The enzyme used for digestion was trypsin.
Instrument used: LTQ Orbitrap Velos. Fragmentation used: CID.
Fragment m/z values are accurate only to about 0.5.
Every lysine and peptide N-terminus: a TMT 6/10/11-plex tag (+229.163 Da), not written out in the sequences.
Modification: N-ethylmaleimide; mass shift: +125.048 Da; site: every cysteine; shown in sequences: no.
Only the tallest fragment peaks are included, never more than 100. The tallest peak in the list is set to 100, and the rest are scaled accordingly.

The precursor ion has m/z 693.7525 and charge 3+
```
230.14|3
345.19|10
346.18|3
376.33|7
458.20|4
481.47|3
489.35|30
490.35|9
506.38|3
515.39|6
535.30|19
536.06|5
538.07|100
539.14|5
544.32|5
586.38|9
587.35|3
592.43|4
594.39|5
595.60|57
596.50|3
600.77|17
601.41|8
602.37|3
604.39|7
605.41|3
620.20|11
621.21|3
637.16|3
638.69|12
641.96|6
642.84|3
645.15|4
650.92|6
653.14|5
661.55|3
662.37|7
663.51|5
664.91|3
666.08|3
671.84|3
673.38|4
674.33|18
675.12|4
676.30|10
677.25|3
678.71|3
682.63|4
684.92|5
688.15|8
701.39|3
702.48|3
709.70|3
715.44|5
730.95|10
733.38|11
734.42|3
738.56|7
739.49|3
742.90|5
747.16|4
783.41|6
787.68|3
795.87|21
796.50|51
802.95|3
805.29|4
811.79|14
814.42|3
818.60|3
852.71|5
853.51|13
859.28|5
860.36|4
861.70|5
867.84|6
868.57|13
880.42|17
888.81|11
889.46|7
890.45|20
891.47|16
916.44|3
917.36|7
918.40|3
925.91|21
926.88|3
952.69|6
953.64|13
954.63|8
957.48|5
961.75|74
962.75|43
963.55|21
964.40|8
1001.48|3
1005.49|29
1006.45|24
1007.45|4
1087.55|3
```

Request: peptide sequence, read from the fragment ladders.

Taking the precursor at m/z 693.7525 with its charge of 3+, we get a neutral mass of 2078.236 Da.

From the C-terminus, the y series, with water plus one proton (19.018) as its origin:
y1 376.33: +357.31 = K(+229.16)
y2 489.35: +113.02 = L/I
y3 604.39: +115.04 = D
y4 961.75: +357.36 = K(+229.16)
Mass difference, last y ion to MH+: 1117.49 = a gap of unknown composition

b-ion ladder, read starting at the N-terminus, from a single proton (1.007):
b1 345.19: +344.18 = D with the terminal +229.16
b2 458.20: +113.01 = L/I
b3 515.39: +57.19 = G
b4 662.37: +146.98 = F
b 890.45: +228.08 = a gap of unknown composition
b 1005.49: +115.04 = D

Between the cleavages of b 1005.49 and y 961.75, by the precursor mass: 113.01 = L/I

Reading, N- to C-terminus: DLGF<228.08>DLKDLK (unresolved stretches are given as masses). L stands for leucine or isoleucine, which have the same mass.

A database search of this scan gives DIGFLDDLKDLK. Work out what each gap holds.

LD weighs 228.111, for the gap of 228.08.
Total: 2078.223 Da calculated, 2078.236 Da from the precursor.

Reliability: 0.99
Annotation:
345.19	b1
376.33	y1
458.20	b2
489.35	y2
490.35	y2 isotope
515.39	b3
538.07	y5++
586.38	y3-H2O or y6-H2O++
595.60	y6++
604.39	y3
605.41	y3 isotope
662.37	b4
795.87	b10++
811.79	y10++
890.45	b6
961.75	y4
962.75	y4 isotope
1005.49	b7